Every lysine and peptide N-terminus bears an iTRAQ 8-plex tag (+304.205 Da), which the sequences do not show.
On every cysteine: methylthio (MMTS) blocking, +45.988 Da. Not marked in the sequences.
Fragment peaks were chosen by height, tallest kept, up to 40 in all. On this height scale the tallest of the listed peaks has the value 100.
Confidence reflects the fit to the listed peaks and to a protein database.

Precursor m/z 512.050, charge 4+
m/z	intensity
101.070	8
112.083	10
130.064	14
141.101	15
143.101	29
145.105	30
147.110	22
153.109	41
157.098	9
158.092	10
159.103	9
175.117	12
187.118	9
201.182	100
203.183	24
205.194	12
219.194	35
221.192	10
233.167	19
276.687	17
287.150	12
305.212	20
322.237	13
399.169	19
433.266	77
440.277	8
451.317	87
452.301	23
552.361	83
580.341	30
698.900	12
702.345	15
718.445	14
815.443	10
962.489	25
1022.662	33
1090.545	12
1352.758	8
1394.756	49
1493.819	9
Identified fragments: 451.317 (y1 +K) | 552.361 (y2 +T) | 276.687 (y2^2) | 1352.758 (y8) | 433.266 (b1 +Q) | 580.341 (b2 +F) | 1394.756 (b8) | 1493.819 (b9 +V) | 101.070 (imm Q) | 305.212 (intact tag)
Assignment: QFLFRPWDVTK [0.99]
Modifications: only the fixed ones
Formula: C84[13C]14H149N23[15N]2O22
Monoisotopic mass: 2044.1719 Da
Intensity explained: 39%
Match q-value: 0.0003
Organism: Homo sapiens
Stretches of unproven order: F4-D8

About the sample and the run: Sample organism: Homo sapiens. The study examines how the proteome of the human lung adenocarcinoma cell line Calu-3 changes on SARS-CoV-2 infection. Infection was done with and without calpeptin, a cysteine protease inhibitor that acts on the viral protease Mpro and on host cathepsin L and calpain. Each sample was fractionated, apparently by cation exchange, and the fractions were analysed by LC-MS/MS. The sample: strain: Calu-3; material: cells. Proteins were digested with trypsin. Measurements were performed with TripleTOF 5600 as the instrument.